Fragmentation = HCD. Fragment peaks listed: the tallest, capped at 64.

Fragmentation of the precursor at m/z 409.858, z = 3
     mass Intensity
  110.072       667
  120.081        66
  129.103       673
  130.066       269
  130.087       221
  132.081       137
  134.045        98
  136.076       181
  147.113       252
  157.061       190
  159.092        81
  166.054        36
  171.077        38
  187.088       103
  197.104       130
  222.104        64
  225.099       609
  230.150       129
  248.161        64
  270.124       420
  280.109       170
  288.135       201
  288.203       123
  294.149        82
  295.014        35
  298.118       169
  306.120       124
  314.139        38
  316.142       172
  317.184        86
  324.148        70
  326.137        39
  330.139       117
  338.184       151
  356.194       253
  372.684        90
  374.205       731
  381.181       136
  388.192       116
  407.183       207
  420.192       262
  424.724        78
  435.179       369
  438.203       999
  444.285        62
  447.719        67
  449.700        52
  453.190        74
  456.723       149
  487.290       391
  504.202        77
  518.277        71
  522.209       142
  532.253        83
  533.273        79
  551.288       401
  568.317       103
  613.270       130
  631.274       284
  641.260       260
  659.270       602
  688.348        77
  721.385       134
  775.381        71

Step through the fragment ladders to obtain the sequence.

Precursor (3+) at m/z 409.858: neutral mass 1226.552 Da.

y-ion series, C-terminus onward, starting at 19.018 (water plus a proton):
y1 147.113: +128.095 = K
y2 294.149: +147.036 = M(+15.99)
y3 381.181: +87.032 = S
y4 438.203: +57.022 = G
y5 551.288: +113.085 = L/I
y6 688.348: +137.060 = H
y7 775.381: +87.033 = S
Difference between MH+ and the last y ion: 452.18 = an unassigned stretch

What the steps support is [452.18 Da]SHLGSM[+15.9949]K; they leave the rest open. Read L as L or I.

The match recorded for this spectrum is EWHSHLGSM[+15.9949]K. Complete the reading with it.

452.18 Da is EWH, whose residues add up to 452.181.
Its calculated mass is 1226.550 Da, and the precursor gives 1226.552.

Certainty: 0.99
Peaks accounted for: 110.072 imm. H; 129.103 y1-H2O; 130.087 y1-NH3; 147.113 y1; 159.092 imm. W; 197.104 int(HS-CO); 225.099 int(HS); 230.150 y2-CH4SO; 288.135 a2; 294.149 y2; 298.118 b2-H2O; 317.184 y3-CH4SO; 324.148 int(WH); 330.139 b5-H2O²⁺; 338.184 int(SHL); 356.194 y7-CH4SO²⁺; 374.205 y4-CH4SO; 381.181 y3; 388.192 y7²⁺; 420.192 y4-H2O; 424.724 y8-CH4SO²⁺; 435.179 b3-H2O; 438.203 y4; 447.719 y8-H2O²⁺; 453.190 b3; 456.723 y8²⁺; 487.290 y5-CH4SO; 522.209 b4-H2O; 533.273 y5-H2O; 551.288 y5; 659.270 b5-H2O; 688.348 y6; 775.381 y7